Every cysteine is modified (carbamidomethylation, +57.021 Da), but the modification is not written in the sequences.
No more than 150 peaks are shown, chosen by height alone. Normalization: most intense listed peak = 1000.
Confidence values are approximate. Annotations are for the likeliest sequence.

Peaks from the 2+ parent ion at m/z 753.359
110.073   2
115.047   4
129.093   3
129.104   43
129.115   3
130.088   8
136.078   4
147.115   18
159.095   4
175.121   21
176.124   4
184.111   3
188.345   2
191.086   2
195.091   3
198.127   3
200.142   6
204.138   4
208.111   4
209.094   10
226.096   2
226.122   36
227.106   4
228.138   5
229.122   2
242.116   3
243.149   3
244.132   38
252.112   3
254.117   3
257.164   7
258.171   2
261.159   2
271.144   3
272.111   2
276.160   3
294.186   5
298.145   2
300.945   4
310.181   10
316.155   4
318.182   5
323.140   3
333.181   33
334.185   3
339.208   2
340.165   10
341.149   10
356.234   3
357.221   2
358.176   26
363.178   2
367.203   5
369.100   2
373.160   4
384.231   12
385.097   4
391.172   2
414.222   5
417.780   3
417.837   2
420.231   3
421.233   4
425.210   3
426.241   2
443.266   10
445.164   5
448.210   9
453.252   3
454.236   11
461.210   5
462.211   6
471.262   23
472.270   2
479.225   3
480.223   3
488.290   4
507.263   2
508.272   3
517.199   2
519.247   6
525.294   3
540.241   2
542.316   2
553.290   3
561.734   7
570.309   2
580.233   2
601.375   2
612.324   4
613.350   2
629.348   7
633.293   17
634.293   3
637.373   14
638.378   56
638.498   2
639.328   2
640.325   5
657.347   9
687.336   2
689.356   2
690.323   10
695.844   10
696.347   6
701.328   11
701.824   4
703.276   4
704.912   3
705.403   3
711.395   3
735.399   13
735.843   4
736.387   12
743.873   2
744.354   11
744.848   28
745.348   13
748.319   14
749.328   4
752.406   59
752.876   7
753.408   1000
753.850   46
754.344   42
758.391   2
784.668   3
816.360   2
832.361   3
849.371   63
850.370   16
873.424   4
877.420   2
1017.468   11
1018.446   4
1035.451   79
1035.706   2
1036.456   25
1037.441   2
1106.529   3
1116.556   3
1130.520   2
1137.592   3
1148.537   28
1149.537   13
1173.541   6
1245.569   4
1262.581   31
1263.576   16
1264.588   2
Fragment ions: y1-H2O 129.10, y1-NH3 130.09, y1 147.12, immonium W 159.10, int(NL-CO) 200.14, b2-H2O 226.12, b2-NH3 227.11, int(NL) 228.14, int(KN) 243.15, b2 244.13, y2 276.16, y3-NH3 316.16, y3 333.18, y3 M+1 334.19, b3-H2O 340.17, b3-NH3 341.15, int(KNL) 356.23, b3 358.18, int(NLW) 414.22, a4 443.27, y4 448.21, b4-H2O 453.25, b4-NH3 454.24, b4 471.26, b4 M+1 472.27, y5 519.25, int(KNLW) 542.32, a5 629.35, y6 633.29, y6 M+1 634.29, b5-H2O 639.33, b5 657.35, y12-NH3++ 687.34, y12++ 695.84, y12++ M+1 696.35, precursor-H2O++ 744.35, precursor-NH3++ 744.85, precursor-NH3++ M+1 745.35, y7 748.32, y7 M+1 749.33, b6 758.39, y8 849.37, y8 M+1 850.37, b7 873.42, y9 1035.45, y9 M+1 1036.46, y10-H2O 1130.52, y10 1148.54, y10 M+1 1149.54, b10 1173.54, y11 1262.58, y11 M+1 1263.58, y11 M+2 1264.59
Top hit: DKNLWTDNADGEK (confident, 99%)
Theoretical neutral mass: 1504.6794 Da | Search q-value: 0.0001 | Protein match: ATP-dependent DNA helicase (pcrA, A0AAW9K382) | Position in protein: 307-319 | Residues the ladder does not order: none

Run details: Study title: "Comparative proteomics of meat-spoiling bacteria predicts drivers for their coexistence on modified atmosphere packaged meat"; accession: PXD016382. Sample details: material: bacterial cells; medium: meat simulation medium; time: exponential growth phase. Digestion was done with trypsin. Instrument = Q Exactive HF-X; fragmentation = HCD.